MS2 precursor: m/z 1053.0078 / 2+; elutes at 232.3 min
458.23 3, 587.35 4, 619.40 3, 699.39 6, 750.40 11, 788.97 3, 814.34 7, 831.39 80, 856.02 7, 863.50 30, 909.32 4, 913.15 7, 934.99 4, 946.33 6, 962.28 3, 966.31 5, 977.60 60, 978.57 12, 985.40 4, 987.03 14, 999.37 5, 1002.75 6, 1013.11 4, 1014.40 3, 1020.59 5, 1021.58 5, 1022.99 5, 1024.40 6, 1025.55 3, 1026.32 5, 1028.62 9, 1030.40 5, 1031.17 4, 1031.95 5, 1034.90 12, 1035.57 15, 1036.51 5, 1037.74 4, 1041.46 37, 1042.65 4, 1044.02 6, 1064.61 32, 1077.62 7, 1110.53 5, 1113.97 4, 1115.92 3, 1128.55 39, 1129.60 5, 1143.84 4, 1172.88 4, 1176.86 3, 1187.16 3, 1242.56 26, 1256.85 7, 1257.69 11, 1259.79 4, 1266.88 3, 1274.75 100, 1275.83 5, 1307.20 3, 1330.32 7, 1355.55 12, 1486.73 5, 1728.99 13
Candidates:
1. (tmt)-LDEYLNSPLPDEIDEN | 99%
Modified residues: a TMT 6/10/11-plex tag on the N-terminus | Chemical formula: C89[13C]4H142N19[15N]O35 | Calculated monoisotopic mass: 2104.0051 Da | Precursor mass error: -1.9 ppm | Share of listed intensity explained: 72% | Bond coverage: 9 of 15 | From protein: Chloride intracellular channel protein (Clic4, G3V8C4) | Protein's organism: Rattus norvegicus | Termini: one end was not made by the enzyme | Stretches of unproven order: L1-D2, P8-L9, P10-D11, E12-I13, D14-N16
Identified fragments: 619.40 = y5, 831.39 = y7, 1041.46 = y9, 1128.55 = y10, 1242.56 = y11, 1355.55 = y12, 458.23 = b2, 587.35 = b3, 750.40 = b4, 863.50 = b5, 977.60 = b6, 1064.61 = b7, 1274.75 = b9, 1486.73 = b11, 1728.99 = b13, 814.34 = y7-NH3, 1024.40 = y9-NH3, 1110.53 = y10-H2O, 1256.85 = b9-H2O, 1257.69 = b9-NH3, 1044.02 = precursor-H2O++, 978.57 = b6 isotope, 1025.55 = y9-NH3 isotope, 1042.65 = y9 isotope, 1129.60 = y10 isotope, 1275.83 = b9 isotope

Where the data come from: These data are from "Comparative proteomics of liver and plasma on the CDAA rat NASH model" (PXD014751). Sample organism: Rattus norvegicus. Sample details: strain: Han Wistar (RjHan:WI); time: 12 weeks on diet; diet: CDAA and CSAA animals mixed in one TMT plex. The proteins underwent trypsin digestion. For these measurements the instrument was Orbitrap Fusion Lumos and fragmentation was done by CID. Low-resolution MS/MS; allow 0.5 m/z on fragment masses.